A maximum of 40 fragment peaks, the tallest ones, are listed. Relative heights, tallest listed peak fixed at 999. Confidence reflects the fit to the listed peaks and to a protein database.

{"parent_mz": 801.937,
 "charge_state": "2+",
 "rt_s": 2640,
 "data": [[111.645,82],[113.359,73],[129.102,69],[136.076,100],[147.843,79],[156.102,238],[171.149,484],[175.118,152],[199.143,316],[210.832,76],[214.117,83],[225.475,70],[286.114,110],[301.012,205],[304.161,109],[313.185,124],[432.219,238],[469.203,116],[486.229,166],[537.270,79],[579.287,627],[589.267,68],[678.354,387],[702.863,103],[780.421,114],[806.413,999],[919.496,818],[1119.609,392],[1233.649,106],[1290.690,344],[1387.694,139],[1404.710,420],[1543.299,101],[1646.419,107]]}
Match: VVNGNK[+72.0211]IQVFQER - probable, 90%
Modified residues: lactylation on K6
Formula: C70H115N21O22
Explained intensity: 77%
Bonds covered: 11 of 12
Cleavage: one end was not made by the enzyme
Order not shown by the fragments: none
What each peak is: y6 (806.413) | y7 (919.496) | y4 (579.287) | a2 (171.149) | y11 (1404.710) | y8 (1119.609) | y5 (678.354) | b2 (199.143) | y3 (432.219) | internal NGNK[+72.0211] (486.229) | y1 (175.118) | y11-NH3 (1387.694) | b3 (313.185) | b7-NH3 (780.421) | internal NGN (286.114) | y2 (304.161) | y9 (1233.649) | y11²⁺ (702.863) | internal VN (214.117)

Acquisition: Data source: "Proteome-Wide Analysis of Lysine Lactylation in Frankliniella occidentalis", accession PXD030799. Sample: Frankliniella sp. BIOUG14947-G11. Experimental condition: material: whole insect; extract: anti-lactyllysine immunoaffinity enrichment. The proteins were cleaved with trypsin. Instrument: Q Exactive HF; fragmentation: HCD.